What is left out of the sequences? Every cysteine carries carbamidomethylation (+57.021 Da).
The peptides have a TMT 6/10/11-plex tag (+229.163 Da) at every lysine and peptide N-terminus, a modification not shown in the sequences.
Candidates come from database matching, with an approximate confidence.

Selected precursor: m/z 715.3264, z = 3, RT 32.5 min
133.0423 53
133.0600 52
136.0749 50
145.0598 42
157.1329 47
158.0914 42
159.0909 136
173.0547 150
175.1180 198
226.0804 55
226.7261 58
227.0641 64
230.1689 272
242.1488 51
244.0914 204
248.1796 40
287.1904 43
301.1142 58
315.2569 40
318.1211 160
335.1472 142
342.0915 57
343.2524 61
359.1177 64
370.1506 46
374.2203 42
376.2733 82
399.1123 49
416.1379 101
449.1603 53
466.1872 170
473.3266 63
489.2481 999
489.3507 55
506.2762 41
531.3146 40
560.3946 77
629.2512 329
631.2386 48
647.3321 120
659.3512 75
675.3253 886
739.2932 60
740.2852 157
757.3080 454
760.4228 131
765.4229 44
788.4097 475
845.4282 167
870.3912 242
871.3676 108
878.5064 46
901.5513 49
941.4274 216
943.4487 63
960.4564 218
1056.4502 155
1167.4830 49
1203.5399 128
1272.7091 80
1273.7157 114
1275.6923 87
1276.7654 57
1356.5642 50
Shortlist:
- GSDWLGDQDAIQYMCR: near certain, 99%
Mods: only the fixed ones | Calculated mass: 2142.9666 Da | Precursor error: -4.3 ppm | Order not fixed by the main ion series: none
Fragment assignments:
* 489.2481 = b3
* 675.3253 = b4
* 788.4097 = b5
* 757.3080 = y5
* 629.2512 = y4
* 230.1689 = cleaved tag
* 870.3912 = y6
* 960.4564 = b7
* 941.4274 = y7
* 244.0914 = int. DQ
* 175.1180 = y1
* 466.1872 = y3
* 845.4282 = b6
* 318.1211 = y2-NH3
* 740.2852 = y5-NH3
* 1056.4502 = y8
* 173.0547 = int. GD
* 335.1472 = y2
* 159.0909 = W immonium
* 760.4228 = a5
* 1203.5399 = b9
* 647.3321 = a4
* 416.1379 = int. GDQD
* 359.1177 = int. DQD
* 301.1142 = int. GDQ
* 449.1603 = y3-NH3
* 133.0423 = C(cam) immonium
* 242.1488 = int. IQ
* 1356.5642 = y11
* 136.0749 = Y immonium
* 1167.4830 = y9-NH3
* 287.1904 = b1
* 145.0598 = int. GD-CO
* 374.2203 = b2
* 158.0914 = y1-NH3

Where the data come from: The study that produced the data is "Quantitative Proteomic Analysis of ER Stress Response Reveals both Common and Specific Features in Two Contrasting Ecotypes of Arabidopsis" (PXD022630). The sample derives from Arabidopsis thaliana. Sample conditions: material: whole seedlings. The protease used was trypsin. Which instrument and fragmentation? Q Exactive and HCD.